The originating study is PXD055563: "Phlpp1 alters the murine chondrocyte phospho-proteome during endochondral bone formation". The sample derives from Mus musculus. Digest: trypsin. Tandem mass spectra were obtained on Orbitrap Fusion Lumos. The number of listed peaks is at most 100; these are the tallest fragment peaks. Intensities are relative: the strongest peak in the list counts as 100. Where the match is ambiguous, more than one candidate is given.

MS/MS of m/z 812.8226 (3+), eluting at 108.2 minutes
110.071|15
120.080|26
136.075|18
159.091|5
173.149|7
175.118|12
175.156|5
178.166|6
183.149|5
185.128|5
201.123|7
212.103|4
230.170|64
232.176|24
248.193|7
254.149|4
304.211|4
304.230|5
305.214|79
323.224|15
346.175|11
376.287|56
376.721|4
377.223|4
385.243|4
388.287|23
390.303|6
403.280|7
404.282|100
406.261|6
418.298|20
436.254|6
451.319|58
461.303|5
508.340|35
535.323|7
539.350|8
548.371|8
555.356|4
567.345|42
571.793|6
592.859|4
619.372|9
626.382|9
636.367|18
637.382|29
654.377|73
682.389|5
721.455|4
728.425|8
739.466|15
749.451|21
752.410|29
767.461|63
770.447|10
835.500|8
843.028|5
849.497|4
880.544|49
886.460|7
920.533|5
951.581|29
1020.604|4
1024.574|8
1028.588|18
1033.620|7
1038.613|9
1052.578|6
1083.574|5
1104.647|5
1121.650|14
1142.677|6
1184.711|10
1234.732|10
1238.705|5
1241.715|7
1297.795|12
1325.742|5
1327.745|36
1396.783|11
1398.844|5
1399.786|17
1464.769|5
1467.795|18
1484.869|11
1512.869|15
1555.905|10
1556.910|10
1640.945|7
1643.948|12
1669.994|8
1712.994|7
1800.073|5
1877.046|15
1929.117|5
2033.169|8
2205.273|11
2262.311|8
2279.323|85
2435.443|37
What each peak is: {"y1": 451.319, "y2": 508.340, "y3": 637.382, "y4": 752.410, "y5": 1184.711, "y5++": 592.859, "y6": 1297.795, "y7": 1398.844, "y9": 1556.910, "y10": 1669.994, "y10++": 835.500, "y13": 2033.169, "b1": 404.282, "b2": 567.345, "b3": 654.377, "b4": 767.461, "b5": 880.544, "b6": 951.581, "b7": 1038.613, "b10++": 843.028, "b11": 1800.073, "b12": 1929.117, "y3-H2O": 619.372, "y9-NH3++": 770.447, "b3-H2O": 636.367, "b4-H2O": 749.451, "b7-H2O": 1020.604, "b8-H2O": 1121.650, "b9-H2O": 1234.732, "a1": 376.287, "a2": 539.350, "a3": 626.382, "a4": 739.466, "int LA": 185.128, "int SI": 201.123, "int SILA": 385.243, "Y immonium": 136.075, "cleaved tag": 305.214}
Possible sequences: {"[+304.2071]-VYSILASTLK[+304.2071]DEGK[+304.2071]": "firm, 99%"}
Elemental formula: C92[13C]21H189N19[15N]6O32
Calculated mass: 2435.4457 Da
Precursor error: +0.1 ppm
Share of listed intensity explained: 55%
Taxon: Mus musculus
Observed mass: 2435.446 Da
Order not shown by the fragments: none